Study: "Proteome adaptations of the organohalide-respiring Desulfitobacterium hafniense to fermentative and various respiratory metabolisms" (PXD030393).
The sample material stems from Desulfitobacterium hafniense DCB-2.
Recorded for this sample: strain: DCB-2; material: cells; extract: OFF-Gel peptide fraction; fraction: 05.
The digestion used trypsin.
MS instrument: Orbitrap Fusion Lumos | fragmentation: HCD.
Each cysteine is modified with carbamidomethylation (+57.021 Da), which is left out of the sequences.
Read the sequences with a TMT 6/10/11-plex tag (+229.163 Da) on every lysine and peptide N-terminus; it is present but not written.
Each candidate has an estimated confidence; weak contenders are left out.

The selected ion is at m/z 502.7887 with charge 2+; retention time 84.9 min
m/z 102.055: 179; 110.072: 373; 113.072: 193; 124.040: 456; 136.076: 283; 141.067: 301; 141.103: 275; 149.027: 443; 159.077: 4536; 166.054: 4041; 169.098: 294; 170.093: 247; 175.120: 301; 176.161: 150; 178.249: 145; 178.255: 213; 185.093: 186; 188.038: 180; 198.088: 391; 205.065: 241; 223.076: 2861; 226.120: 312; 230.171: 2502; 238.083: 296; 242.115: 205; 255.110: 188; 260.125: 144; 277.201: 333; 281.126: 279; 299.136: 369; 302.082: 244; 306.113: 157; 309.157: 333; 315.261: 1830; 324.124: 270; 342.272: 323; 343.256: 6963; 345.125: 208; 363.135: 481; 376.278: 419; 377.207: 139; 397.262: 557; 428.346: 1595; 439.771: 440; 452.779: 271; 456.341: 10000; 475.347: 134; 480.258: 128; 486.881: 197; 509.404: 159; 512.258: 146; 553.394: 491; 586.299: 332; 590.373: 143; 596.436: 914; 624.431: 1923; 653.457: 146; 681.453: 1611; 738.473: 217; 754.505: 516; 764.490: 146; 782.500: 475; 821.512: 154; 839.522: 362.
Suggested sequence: LIPAGTGM[+15.9949] (99%)
Modifications: oxidation on M8; Elemental formula: C41[13C]4H78N9[15N]O13S; Theoretical neutral mass: 1003.5575 Da; Precursor error: +5.3 ppm; Intensity explained: 81%; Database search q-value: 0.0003; From protein: DNA-directed RNA polymerase subunit beta' (rpoC, Q250N9)
Assigned peaks:
  102.055 y(1)-64
  141.103 int(PA-28)
  159.077 y(2)-64
  166.054 y(1)
  169.098 int(PA)
  205.065 y(2)-18
  223.076 y(2)
  226.120 int(PAG)
  230.171 cleaved tag
  260.125 y(3)-64
  306.113 y(3)-18
  315.261 a(1)
  324.124 y(3)
  343.256 b(1)
  363.135 y(4)-18
  428.346 a(2)
  456.341 b(2)
  553.394 b(3)
  596.436 a(4)
  624.431 b(4)
  653.457 a(5)
  681.453 b(5)
  754.505 a(6)
  764.490 b(6)-18
  782.500 b(6)
  821.512 b(7)-18
  839.522 b(7)